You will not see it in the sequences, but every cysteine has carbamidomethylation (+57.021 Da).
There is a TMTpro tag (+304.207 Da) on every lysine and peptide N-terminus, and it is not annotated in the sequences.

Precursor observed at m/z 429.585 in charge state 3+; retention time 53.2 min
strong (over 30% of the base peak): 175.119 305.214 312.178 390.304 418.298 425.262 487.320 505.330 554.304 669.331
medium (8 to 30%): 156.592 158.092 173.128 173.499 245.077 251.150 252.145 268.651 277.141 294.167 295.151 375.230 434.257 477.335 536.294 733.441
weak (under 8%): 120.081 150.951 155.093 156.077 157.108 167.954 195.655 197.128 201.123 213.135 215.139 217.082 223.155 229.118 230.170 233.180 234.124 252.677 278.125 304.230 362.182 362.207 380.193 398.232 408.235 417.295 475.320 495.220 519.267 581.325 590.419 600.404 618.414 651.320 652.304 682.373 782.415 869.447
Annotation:
ion	m/z
y2++	156.59
y1-H2O	157.11
y1-NH3	158.09
int SL-CO	173.13
y1	175.12
int SL	201.12
y3++	213.14
int DE-CO	217.08
int LH-CO	223.16
int LD	229.12
int DE	245.08
int LH	251.15
y4-H2O++	268.65
y2-H2O	294.17
y2-NH3	295.15
whole tag	305.21
y2	312.18
int ELH-H2O	362.18
int ELH	380.19
a1	390.30
y3-NH3	408.24
b1	418.30
y3	425.26
a2	477.34
b2-H2O	487.32
int DELH	495.22
b2	505.33
y4-H2O	536.29
y4	554.30
a3	590.42
b3-H2O	600.40
b3	618.41
y5-H2O	651.32
y5-NH3	652.30
y5	669.33
b4	733.44
y6	782.42
y7	869.45
Possible peptides:
1) LSLDELHR - confident
Mods: only the fixed ones
Monoisotopic mass: 1285.7315 Da
Share of listed intensity explained: 84%
Bonds covered: 7 of 7
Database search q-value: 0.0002
Protein: Sodium/potassium-transporting ATPase subunit alpha-1 (Atp1a1, P06685)
Location: 46-53
Organism: Rattus norvegicus
Observed mass: 1285.733 Da
Order not fixed by the main ion series: none

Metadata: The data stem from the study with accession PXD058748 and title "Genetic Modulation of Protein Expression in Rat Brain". The analysed material came from Rattus norvegicus. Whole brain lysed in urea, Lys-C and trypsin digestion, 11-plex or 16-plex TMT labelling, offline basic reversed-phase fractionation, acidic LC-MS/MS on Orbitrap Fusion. Protease for the digest: trypsin. Data were collected with HCD fragmentation on Orbitrap Fusion.